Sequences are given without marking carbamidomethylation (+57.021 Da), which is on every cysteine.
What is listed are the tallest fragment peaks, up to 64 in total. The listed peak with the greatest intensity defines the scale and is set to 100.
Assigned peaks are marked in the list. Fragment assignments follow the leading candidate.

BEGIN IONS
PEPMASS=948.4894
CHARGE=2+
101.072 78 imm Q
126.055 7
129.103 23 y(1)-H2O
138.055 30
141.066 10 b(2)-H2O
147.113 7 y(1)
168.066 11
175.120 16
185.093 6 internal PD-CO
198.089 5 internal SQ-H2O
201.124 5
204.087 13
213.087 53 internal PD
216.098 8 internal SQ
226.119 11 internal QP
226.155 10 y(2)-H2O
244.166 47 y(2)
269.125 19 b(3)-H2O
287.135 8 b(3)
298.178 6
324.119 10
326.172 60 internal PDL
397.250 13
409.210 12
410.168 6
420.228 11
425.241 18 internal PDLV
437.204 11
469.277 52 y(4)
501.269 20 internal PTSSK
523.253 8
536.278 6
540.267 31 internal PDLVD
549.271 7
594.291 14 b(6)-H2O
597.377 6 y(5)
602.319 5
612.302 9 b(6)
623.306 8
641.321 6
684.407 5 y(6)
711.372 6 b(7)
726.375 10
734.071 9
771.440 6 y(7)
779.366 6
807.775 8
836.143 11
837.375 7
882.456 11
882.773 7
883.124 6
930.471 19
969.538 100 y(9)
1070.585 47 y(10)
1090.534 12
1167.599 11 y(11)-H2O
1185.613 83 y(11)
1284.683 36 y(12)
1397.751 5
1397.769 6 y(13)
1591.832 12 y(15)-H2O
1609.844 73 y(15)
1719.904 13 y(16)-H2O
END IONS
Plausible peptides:
#1 ASQPDLVDTPTSSKPQPK [99%]
PTMs: none | Backbone bonds with an ion: 12 of 17 | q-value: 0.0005 | Source protein: Proliferation marker protein Ki-67 (MKI67, P46013) | Protein positions: 1739-1756 | Organism: Homo sapiens | Precursor neutral mass: 1894.964 Da

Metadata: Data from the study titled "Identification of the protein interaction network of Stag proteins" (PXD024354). Source species: Homo sapiens. The study maps chromatin-bound STAG1 (SA1) interaction partners in HCT116 cells with and without acute auxin-induced RAD21 (cohesin) degradation. SA1 immunoprecipitations from untreated, auxin-treated, control siRNA and SA1 siRNA cells, plus IgG mock pulldowns, were compared by label-free quantification in three biological replicates. Sample details: strain: HCT116 RAD21-mAID-mClover OsTIR1; material: chromatin-bound protein immunoprecipitate. The enzyme used for digestion was trypsin. Run on Q Exactive. The peak lists were processed by MaxQuant, which moves fragments of known charge to their 1+ m/z.